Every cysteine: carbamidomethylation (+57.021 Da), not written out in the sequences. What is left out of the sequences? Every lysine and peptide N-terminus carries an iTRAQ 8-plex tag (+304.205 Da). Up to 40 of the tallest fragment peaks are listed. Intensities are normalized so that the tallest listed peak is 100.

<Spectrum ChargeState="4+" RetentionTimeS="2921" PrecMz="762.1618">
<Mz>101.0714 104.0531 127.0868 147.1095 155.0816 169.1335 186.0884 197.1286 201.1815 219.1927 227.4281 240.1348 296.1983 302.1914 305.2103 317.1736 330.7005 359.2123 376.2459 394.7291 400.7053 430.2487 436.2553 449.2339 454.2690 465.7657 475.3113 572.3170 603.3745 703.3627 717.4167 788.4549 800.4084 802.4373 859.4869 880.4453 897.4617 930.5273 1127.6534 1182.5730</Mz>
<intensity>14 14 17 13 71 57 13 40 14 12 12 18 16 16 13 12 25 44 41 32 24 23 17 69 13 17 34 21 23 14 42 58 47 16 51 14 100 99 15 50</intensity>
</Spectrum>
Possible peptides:
1) AVQGGAAAPVVGTVQGPVPGMPPMTQAPR 0.90
PTMs: only the fixed ones
Monoisotopic mass: 3044.6206 Da
Share of listed intensity explained: 77%
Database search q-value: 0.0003
From protein: U1 small nuclear ribonucleoprotein A (SNRPA, A0A452G973)
Location: 124-152
Ion assignments:
101.07 immonium Q
104.05 immonium M
127.09 internal GP-28
155.08 internal GP
169.13 internal PV-28
186.09 internal QG
197.13 internal PV
240.13 internal AAP
296.20 internal PVV
305.21 tag ion
376.25 b1
400.71 y7^2
449.23 y8^2
475.31 b2
572.32 y5
603.37 b3
703.36 y6
717.42 b5
788.45 b6
800.41 y7
859.49 b7
880.45 y8-17
897.46 y8
930.53 b8
1182.57 y11

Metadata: Sample: Capra hircus. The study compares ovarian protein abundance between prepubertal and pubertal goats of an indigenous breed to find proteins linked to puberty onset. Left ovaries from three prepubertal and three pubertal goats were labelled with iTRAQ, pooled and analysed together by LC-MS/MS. Enzymatic digestion was performed using trypsin. The instrument in this experiment was Q Exactive HF.